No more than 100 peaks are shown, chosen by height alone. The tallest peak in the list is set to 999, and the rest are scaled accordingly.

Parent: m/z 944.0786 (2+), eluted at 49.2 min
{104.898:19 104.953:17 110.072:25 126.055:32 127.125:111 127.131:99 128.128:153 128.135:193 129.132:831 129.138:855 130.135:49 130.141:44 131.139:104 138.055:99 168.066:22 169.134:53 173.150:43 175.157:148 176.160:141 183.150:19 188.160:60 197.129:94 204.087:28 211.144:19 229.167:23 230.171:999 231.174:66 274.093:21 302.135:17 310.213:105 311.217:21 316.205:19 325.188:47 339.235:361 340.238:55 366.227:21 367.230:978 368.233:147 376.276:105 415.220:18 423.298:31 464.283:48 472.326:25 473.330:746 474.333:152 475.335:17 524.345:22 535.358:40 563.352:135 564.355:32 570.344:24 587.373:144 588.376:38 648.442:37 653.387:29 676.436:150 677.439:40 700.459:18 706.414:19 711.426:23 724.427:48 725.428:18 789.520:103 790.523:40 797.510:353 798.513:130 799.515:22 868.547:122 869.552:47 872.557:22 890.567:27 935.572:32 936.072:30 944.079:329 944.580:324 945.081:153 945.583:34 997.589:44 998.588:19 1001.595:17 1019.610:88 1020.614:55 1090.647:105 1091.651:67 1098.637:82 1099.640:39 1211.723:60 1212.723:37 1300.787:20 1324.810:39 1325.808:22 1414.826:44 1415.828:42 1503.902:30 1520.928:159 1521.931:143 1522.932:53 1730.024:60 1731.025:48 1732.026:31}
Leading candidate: [+229.1629]-HPVLLTEAPLNPK[+229.1629]
Probability correct: 0.99
Modified residues: a TMT 6/10/11-plex tag on the N-terminus and a TMT 6/10/11-plex tag on K13; Monoisotopic mass: 1886.1395 Da; Order taken from the database: none
Ion assignments: 230.171 tag ion, 367.230 b1, 129.138 reporter ion, 129.132 reporter ion, 473.330 y2, 339.235 a1, 797.510 y5, 944.079 prec^2+, 944.580 prec^2+ isotope, 128.135 reporter ion, 1520.928 y12, 945.081 prec^2+ 2nd isotope, 128.128 reporter ion, 474.333 y2 isotope, 676.436 b4, 368.233 b1 isotope, 587.373 y3, 1521.931 y12 isotope, 563.352 b3, 798.513 y5 isotope, 868.547 y6, 127.125 reporter ion, 376.276 y1, 1090.647 b8, 310.213 int PVL, 131.139 reporter ion, 789.520 b5, 127.131 reporter ion, 197.129 int PV, 1019.610 b7, 1098.637 y8, 1091.651 b8 isotope, 231.174 tag ion isotope, 1211.723 y9, 1020.614 b7 isotope, 340.238 a1 isotope, 1522.932 y12 2nd isotope, 169.134 int PV-CO, 130.135 reporter ion, 464.283 b2, 869.552 y6 isotope, 325.188 int PLN, 130.141 reporter ion, 1414.826 b11, 997.589 y7, 1415.828 b11 isotope, 790.523 b5 isotope, 535.358 a3, 677.439 b4 isotope, 1099.640 y8 isotope, 1324.810 y10, 588.376 y3 isotope, 648.442 a4, 1212.723 y9 isotope, 945.583 prec^2+ 3rd isotope, 935.572 prec-NH3^2+, 564.355 b3 isotope, 423.298 int PVLL, 936.072 prec-NH3^2+ isotope, 1503.902 y12-NH3, 653.387 int PVLLTE, 890.567 b6, 110.072 imm H, 570.344 y3-NH3, 1325.808 y10 isotope, 524.345 int PVLLT, 872.557 b6-H2O, 799.515 y5 2nd isotope, 311.217 int PVL isotope, 1300.787 b10, 211.144 int PL, 183.150 int PL-CO, 998.588 y7 isotope, 700.459 y4, 415.220 int LTEA, 475.335 y2 2nd isotope, 1001.595 b7-H2O, 302.135 int TEA

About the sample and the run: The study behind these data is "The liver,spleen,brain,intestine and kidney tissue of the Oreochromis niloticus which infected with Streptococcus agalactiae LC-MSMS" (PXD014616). Material from Oreochromis niloticus niloticus was analysed. Recorded for this sample: fraction: 5. Protein cleavage by trypsin. The instrument was Q Exactive, and the fragmentation method was HCD.